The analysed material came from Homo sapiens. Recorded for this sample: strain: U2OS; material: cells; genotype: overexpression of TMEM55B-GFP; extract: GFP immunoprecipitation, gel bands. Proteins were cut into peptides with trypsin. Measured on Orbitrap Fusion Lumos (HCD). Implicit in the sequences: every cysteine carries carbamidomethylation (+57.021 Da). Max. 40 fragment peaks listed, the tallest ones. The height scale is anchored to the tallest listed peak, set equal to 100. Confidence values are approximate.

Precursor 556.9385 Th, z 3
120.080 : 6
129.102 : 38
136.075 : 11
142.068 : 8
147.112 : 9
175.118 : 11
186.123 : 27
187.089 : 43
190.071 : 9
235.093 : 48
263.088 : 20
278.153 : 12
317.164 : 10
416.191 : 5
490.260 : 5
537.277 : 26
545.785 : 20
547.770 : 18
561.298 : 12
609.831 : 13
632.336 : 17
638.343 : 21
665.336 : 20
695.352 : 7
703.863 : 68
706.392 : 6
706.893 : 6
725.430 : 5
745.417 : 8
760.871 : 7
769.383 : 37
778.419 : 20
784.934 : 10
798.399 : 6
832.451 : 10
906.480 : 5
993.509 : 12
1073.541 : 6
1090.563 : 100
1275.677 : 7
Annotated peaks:
- y1 +R, 175.118
- y4 +SQF, 537.277
- y5 +Q, 665.336
- y6 +L, 778.419
- y7 +Q, 906.480
- y8 +S, 993.509
- y9 +P, 1090.563
- y9^2, 545.785
- y10^2 +K, 609.831
- y11 +G, 1275.677
- y11^2, 638.343
- y12^2 +M, 703.863
- y13^2 +M, 769.383
- b2 +MM, 263.088
- y9-NH3, 1073.541
- y12-NH3^2, 695.352
- y13-NH3^2, 760.871
- a2, 235.093
- int(GK), 186.123
- int(MGK), 317.164
- Imm-F, 120.080
Top hit: MMMGKPSQLQSQFR (prob. 99%)
Calculated monoisotopic mass: 1667.7946 Da
Intensity explained: 67%
Bond coverage: 11 of 13
Protein match: Superkiller complex protein 2 (SKIC2, Q15477)
Position in protein: 732-745
Residues the ladder does not order: S11-F13